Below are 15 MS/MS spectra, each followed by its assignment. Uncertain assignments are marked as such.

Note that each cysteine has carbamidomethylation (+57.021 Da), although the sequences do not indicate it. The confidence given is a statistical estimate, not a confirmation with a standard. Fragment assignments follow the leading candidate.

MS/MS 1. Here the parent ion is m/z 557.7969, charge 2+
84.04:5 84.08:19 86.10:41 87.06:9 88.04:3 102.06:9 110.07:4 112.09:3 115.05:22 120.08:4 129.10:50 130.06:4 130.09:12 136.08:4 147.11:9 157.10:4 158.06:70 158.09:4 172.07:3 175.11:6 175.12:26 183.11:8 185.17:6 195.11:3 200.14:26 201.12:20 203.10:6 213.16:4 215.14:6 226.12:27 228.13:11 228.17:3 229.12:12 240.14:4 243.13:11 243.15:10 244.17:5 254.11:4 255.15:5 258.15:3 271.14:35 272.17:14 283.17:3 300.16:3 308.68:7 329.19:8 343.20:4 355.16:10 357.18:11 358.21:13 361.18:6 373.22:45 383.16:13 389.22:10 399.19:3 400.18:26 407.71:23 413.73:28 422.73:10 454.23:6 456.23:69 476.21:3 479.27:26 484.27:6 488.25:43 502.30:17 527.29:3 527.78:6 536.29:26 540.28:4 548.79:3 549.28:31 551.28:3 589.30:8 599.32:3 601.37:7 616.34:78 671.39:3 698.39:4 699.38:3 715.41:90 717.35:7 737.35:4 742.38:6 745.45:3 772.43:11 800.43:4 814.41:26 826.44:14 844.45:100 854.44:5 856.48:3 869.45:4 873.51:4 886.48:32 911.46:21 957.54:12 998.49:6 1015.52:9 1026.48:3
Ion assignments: 175.12 y1, 272.17 y2, 373.22 y3, 488.25 y4, 616.34 y5, 308.68 y5 2+, 715.41 y6, 358.21 y6 2+, 844.45 y7, 422.73 y7 2+, 957.54 y8, 479.27 y8 2+, 158.09 y1-NH3, 255.15 y2-NH3, 599.32 y5-NH3, 300.16 y5-NH3 2+, 698.39 y6-NH3, 826.44 y7-H2O, 413.73 y7-H2O 2+, 243.13 a2, 549.28 p-NH3 2+, 201.12 int. EV-CO, 228.17 int. VK, 229.12 int. EV, 343.20 int. VKD, 84.04 immonium E-H2O, 84.08 immonium K-NH3, 86.10 immonium L/I, 88.04 immonium D, 102.06 immonium E, 112.09 immonium R-NH3
Best hit: [Acetyl]-N[Deamidated]IEVKDTPR - likely; or [Acetyl]-NIEVKDTPR picked at isotope +1 - unlikely
The 1 Da shift has two readings: isotope or deamidation.

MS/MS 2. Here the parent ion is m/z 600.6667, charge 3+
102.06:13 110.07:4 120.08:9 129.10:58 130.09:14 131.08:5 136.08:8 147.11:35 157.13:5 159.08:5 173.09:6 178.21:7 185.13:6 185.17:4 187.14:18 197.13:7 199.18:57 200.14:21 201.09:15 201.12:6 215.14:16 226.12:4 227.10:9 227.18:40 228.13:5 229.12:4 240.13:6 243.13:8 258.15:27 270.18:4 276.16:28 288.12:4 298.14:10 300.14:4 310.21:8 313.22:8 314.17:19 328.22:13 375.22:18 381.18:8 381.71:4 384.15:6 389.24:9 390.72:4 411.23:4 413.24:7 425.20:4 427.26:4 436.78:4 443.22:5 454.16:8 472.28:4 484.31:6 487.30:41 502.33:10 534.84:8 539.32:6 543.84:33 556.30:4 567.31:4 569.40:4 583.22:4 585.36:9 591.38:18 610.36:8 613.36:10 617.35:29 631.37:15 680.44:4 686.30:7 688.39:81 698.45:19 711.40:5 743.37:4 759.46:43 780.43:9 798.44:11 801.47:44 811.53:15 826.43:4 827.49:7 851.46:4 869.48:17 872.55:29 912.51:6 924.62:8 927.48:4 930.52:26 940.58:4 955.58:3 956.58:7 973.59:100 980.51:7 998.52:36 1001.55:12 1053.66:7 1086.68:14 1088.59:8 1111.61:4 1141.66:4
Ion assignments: -
Best hit: none found

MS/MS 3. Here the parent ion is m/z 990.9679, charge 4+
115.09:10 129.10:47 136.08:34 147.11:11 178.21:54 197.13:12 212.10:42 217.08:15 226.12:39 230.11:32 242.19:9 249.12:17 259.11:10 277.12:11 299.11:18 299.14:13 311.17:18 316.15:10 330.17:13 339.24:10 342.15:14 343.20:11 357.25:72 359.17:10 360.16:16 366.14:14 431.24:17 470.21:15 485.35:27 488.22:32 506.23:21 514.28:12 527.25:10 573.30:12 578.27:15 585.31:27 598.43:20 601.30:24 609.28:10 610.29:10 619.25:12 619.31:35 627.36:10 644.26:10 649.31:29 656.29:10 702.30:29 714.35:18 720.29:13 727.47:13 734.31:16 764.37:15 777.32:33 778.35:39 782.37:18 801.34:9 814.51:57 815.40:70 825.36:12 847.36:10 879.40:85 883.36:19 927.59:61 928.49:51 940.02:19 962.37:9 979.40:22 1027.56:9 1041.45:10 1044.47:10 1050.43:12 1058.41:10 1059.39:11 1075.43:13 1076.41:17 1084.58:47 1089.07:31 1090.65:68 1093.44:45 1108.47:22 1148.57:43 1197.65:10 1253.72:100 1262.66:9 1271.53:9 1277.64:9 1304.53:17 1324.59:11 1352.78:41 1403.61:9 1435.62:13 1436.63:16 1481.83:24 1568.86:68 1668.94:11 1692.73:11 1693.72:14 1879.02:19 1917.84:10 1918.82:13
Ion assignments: -
Best hit: no peptide assigned

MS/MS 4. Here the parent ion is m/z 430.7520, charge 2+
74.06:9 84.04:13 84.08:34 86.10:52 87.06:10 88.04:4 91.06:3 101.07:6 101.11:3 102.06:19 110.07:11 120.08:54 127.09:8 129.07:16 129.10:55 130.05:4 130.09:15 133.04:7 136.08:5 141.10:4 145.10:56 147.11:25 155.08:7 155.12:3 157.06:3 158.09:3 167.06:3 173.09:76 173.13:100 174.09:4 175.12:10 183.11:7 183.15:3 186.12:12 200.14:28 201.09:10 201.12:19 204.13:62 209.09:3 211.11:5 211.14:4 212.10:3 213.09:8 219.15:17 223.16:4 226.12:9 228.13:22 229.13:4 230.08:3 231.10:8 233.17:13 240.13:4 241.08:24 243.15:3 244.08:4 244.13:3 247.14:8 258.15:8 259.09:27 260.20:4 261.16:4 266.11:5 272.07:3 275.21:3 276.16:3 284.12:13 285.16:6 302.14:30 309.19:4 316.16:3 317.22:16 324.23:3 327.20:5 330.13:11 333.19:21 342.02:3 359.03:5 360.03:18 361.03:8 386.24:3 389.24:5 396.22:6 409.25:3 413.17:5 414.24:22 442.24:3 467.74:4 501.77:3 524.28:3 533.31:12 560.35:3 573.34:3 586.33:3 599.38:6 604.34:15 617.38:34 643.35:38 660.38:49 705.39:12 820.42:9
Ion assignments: -
Best hit: not identified

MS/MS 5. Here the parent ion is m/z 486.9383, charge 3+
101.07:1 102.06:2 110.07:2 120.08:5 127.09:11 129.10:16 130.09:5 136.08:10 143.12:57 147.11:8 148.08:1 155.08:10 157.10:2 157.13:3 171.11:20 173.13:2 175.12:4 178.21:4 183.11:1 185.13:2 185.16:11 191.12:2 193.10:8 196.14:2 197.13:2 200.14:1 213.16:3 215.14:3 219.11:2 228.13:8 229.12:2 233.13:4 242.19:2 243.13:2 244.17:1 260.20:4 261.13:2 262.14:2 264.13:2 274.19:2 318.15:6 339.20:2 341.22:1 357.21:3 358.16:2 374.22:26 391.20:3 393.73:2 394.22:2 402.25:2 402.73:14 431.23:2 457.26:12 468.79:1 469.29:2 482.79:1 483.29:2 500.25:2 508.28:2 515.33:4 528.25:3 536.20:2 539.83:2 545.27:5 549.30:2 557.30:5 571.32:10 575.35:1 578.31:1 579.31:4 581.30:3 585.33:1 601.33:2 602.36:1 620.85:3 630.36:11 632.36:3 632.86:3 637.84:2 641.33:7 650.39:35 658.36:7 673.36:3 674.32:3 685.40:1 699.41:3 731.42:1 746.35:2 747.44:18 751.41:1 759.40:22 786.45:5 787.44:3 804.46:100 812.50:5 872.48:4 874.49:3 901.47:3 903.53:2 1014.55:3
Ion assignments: 147.11 y1, 260.20 y2, 673.36 y6, 171.11 b1, 545.27 b4, 658.36 b5, 786.45 b6, 393.73 b6 2+, 1014.55 b8, 129.10 y1-H2O, 130.09 y1-NH3, 242.19 y2-H2O, 357.21 y3-NH3, 528.25 b4-NH3, 264.13 b4-H2O 2+, 641.33 b5-NH3, 143.12 a1, 630.36 a5
Best hit: [Acetyl]-KLNM[Oxidation]LKNNANLK - probable
Backbone bonds with an ion: 7 of 11

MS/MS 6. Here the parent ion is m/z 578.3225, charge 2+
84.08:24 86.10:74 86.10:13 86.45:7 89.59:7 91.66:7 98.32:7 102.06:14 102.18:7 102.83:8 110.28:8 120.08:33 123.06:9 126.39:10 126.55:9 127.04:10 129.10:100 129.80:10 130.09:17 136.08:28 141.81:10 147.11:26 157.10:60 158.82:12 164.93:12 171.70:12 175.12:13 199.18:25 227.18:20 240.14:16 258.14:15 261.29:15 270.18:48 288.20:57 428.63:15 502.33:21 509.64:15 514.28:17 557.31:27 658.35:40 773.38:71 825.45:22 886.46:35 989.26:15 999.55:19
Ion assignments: 175.12 y1, 288.20 y2, 557.31 y5, 658.35 y6, 773.38 y7, 886.46 y8, 999.55 y9, 86.10 immonium L/I
Best hit: [Acetyl]-LLIDTGPDIR picked at isotope +1 - probable
Backbone bonds with an ion: 7 of 9

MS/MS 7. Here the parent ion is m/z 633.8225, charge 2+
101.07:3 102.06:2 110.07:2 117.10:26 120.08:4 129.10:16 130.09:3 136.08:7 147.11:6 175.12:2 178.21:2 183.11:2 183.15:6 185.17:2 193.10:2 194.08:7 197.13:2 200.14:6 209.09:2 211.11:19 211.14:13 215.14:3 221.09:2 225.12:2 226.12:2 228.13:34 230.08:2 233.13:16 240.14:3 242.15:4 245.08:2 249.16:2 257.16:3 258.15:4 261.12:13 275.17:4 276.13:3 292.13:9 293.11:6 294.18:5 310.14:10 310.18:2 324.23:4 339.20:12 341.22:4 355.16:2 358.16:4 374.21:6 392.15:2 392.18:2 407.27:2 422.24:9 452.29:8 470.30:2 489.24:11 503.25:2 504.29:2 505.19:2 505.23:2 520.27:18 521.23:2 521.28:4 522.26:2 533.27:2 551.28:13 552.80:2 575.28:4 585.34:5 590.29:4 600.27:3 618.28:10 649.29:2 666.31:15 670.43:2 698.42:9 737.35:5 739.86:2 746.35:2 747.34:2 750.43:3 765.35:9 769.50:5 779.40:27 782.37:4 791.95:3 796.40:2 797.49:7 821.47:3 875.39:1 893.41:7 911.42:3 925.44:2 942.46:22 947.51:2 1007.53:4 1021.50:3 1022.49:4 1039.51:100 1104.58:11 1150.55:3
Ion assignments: -
Best hit: no confident match

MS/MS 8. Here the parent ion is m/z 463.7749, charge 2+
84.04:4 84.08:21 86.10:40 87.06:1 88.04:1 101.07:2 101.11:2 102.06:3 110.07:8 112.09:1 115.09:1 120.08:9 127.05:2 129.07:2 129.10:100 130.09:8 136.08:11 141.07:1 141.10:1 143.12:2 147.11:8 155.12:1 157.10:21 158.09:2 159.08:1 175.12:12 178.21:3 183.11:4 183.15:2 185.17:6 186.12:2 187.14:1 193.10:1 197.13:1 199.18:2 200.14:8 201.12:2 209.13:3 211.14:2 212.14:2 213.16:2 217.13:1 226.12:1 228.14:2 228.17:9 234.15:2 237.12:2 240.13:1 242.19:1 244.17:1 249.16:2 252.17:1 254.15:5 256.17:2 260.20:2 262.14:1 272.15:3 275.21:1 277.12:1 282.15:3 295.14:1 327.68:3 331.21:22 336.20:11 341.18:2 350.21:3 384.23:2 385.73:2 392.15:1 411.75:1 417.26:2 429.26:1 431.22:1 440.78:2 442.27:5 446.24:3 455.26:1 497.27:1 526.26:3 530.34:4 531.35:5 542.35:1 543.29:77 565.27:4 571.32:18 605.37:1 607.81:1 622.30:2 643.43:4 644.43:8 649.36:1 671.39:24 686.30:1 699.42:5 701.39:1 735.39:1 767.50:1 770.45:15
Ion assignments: 175.12 y1, 331.21 y3, 446.24 y4, 543.29 y5, 272.15 y5 2+, 671.39 y6, 336.20 y6 2+, 770.45 y7, 385.73 y7 2+, 158.09 y1-NH3, 526.26 y5-NH3, 327.68 y6-NH3 2+, 341.18 int. KPD, 84.08 immonium K-NH3, 86.10 immonium L/I, 88.04 immonium D, 101.11 immonium K, 112.09 immonium R-NH3
Best hit: [Acetyl]-IVKPDGVR picked at isotope +1 - probable
Backbone bonds with an ion: 6 of 7

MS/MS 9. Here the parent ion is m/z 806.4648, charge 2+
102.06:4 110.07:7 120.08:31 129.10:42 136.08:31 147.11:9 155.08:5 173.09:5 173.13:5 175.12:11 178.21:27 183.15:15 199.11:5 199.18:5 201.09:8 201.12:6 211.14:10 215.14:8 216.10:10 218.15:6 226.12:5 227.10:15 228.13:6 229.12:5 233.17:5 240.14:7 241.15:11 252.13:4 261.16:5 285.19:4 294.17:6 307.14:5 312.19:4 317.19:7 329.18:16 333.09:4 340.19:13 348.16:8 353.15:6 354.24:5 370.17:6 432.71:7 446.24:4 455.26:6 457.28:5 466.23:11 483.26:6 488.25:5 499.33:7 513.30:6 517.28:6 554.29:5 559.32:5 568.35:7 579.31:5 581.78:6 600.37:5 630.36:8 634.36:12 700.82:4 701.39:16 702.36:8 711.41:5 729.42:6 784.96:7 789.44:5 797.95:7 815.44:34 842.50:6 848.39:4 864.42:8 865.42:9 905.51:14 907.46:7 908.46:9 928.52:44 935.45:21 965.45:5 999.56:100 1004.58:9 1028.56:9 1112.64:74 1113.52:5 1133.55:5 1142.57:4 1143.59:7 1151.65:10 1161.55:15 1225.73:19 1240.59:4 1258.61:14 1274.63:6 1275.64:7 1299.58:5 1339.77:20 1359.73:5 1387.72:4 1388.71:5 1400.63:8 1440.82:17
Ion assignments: -
Best hit: no confident match

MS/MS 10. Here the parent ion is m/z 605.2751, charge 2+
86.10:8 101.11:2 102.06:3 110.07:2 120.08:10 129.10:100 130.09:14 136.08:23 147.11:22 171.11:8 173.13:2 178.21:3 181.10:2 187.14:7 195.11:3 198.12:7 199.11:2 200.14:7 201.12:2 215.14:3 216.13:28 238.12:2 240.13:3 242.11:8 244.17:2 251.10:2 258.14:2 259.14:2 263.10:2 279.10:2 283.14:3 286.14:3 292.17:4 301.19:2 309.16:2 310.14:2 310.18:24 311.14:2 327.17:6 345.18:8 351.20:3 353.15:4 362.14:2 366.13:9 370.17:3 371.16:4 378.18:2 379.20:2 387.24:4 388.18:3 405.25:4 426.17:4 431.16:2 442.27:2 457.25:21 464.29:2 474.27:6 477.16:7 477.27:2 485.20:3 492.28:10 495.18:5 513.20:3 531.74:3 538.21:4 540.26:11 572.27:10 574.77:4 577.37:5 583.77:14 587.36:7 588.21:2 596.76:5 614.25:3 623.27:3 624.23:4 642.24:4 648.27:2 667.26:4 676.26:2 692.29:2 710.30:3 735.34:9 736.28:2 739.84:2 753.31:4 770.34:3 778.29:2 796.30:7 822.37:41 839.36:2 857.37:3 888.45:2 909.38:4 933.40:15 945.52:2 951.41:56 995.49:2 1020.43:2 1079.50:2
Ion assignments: 147.11 y1, 310.18 y2, 457.25 y3, 572.27 y4, 735.34 y5, 822.37 y6, 951.41 y7, 1079.50 y8, 540.26 y8 2+, 258.14 b2, 129.10 y1-H2O, 130.09 y1-NH3, 292.17 y2-H2O, 933.40 y7-H2O, 240.13 b2-H2O, 310.14 b5-H2O 2+, 102.06 a1, 327.17 int. KES-H2O, 345.18 int. KES, 366.13 int. SYD, 426.17 int. YDF, 495.18 int. ESYD, 513.20 int. SYDF, 101.11 immonium K, 120.08 immonium F, 136.08 immonium Y
Best hit: [Acetyl]-SKESYDFYK picked at isotope +1 - probable
Backbone bonds with an ion: 8 of 8

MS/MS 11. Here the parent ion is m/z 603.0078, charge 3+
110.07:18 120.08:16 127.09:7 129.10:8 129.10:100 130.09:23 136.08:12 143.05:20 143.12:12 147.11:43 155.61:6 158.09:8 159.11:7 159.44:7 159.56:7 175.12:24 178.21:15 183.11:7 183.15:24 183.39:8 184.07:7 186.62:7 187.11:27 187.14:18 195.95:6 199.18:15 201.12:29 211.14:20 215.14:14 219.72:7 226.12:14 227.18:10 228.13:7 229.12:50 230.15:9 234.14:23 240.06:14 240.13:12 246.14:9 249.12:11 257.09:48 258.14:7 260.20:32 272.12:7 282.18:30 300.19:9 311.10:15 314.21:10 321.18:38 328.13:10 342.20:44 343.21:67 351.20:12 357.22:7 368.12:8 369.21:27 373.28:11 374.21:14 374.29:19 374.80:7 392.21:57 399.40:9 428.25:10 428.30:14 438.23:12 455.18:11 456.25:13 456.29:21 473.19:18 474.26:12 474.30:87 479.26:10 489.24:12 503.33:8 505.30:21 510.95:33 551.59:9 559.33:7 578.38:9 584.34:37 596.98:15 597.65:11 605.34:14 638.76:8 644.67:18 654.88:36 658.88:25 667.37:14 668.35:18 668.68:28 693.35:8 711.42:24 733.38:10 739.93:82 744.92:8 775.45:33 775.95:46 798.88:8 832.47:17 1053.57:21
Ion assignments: -
Best hit: none found

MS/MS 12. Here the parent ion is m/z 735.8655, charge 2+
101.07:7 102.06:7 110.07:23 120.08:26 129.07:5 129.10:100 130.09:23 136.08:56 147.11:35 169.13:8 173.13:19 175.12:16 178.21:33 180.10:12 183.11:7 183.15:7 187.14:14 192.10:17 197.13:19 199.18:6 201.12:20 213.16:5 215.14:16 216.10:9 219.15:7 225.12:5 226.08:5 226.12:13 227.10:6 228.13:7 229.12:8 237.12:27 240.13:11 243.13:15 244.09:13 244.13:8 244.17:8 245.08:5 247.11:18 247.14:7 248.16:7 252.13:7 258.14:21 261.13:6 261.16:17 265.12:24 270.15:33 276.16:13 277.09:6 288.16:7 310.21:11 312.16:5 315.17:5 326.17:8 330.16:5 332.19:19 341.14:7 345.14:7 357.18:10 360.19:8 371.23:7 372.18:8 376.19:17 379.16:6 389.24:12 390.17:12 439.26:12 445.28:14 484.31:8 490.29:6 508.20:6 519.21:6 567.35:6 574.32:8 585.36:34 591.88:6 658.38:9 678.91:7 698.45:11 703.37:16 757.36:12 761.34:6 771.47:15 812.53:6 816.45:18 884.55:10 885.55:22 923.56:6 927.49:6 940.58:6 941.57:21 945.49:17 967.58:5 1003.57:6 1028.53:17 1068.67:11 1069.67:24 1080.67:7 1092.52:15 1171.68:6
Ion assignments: 147.11 y1, 261.16 y2, 332.19 y3, 445.28 y4, 574.32 y5, 703.37 y6, 816.45 y7, 945.49 y8, 1092.52 y9, 265.12 b2, 129.10 y1-H2O, 130.09 y1-NH3, 244.13 y2-NH3, 315.17 y3-NH3, 927.49 y8-H2O, 1028.53 y9-CH4SO, 247.11 b2-H2O, 360.19 b3-H2O, 237.12 a2, 372.18 int. ELE, 390.17 int. IM[Oxidation]E, 519.21 int. M[Oxidation]ELE, 102.06 immonium E, 136.08 immonium Y
Best hit: YTIM[Oxidation]ELEELANK picked at isotope +1 - confident
Backbone bonds with an ion: 10 of 11

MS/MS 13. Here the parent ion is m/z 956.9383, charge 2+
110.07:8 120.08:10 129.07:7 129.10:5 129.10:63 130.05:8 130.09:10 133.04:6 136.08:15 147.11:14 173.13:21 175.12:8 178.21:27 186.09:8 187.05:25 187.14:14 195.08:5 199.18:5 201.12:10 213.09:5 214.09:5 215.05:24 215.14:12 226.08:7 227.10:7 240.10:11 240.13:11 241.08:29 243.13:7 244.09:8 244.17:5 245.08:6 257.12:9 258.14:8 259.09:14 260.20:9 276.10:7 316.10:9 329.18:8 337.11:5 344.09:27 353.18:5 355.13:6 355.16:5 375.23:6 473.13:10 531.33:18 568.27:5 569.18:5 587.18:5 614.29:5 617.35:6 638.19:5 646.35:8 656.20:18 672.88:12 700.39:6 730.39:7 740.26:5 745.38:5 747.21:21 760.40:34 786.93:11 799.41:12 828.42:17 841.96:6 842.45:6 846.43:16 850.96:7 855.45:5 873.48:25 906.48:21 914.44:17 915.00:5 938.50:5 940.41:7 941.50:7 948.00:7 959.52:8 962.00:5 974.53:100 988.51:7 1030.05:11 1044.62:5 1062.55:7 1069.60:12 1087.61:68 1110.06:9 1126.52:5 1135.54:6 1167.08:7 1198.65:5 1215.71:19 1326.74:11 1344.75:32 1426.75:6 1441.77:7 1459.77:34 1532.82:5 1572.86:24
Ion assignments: -
Best hit: no reliable match

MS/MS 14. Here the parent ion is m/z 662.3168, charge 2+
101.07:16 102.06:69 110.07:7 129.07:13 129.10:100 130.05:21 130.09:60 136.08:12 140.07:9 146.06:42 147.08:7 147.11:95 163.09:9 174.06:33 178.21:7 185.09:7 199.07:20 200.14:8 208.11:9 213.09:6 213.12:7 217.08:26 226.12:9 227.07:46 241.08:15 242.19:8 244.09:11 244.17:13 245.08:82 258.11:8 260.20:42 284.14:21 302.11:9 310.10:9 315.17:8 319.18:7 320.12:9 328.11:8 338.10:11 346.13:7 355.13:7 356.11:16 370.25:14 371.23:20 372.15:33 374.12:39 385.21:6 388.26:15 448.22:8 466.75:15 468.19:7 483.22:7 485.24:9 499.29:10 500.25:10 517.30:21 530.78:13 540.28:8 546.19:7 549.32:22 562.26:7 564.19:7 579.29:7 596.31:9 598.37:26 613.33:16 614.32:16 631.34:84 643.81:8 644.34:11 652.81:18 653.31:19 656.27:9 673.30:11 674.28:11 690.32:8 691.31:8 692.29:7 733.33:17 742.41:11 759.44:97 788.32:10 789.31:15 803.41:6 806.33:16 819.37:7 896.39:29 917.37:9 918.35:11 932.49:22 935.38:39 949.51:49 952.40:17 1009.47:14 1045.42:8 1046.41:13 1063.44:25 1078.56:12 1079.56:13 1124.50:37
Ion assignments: 147.11 y1, 260.20 y2, 388.26 y3, 803.41 y6, 1079.56 y8, 540.28 y8 2+, 244.09 b2, 935.38 b7, 468.19 b7 2+, 1063.44 b8, 129.10 y1-H2O, 130.09 y1-NH3, 242.19 y2-H2O, 370.25 y3-H2O, 371.23 y3-NH3, 227.07 b2-NH3, 917.37 b7-H2O, 918.35 b7-NH3, 1045.42 b8-H2O, 1046.41 b8-NH3, 652.81 p-H2O 2+, 653.31 p-NH3 2+, 101.07 immonium Q, 102.06 immonium E, 110.07 immonium H, 136.08 immonium Y
Best hit: NEIYHYN[Deamidated]QIK picked at isotope +1 - likely; or N[Deamidated]EIYHYN[Deamidated]QIK - unlikely
The 1 Da shift has two readings: isotope or deamidation.

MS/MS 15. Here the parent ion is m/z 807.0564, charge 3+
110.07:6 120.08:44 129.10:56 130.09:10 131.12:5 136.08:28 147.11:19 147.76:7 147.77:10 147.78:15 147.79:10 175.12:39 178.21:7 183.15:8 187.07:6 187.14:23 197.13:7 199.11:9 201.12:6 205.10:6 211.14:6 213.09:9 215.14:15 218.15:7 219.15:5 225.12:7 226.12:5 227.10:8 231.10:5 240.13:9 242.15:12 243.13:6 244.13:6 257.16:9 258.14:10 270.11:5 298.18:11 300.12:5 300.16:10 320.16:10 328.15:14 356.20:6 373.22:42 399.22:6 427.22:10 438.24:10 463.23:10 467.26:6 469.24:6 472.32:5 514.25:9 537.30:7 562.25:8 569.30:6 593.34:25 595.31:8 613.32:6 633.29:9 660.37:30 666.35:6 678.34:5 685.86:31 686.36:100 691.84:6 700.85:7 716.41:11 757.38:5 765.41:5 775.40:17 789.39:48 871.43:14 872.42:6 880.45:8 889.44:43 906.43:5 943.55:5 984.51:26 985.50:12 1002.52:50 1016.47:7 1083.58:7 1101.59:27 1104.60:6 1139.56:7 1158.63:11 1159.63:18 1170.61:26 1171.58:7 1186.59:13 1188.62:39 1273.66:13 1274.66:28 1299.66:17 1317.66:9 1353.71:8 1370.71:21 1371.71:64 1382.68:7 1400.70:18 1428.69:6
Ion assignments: -
Best hit: none found

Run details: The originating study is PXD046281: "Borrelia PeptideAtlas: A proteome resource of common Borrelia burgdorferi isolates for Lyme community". Sample organism: Borreliella burgdorferi.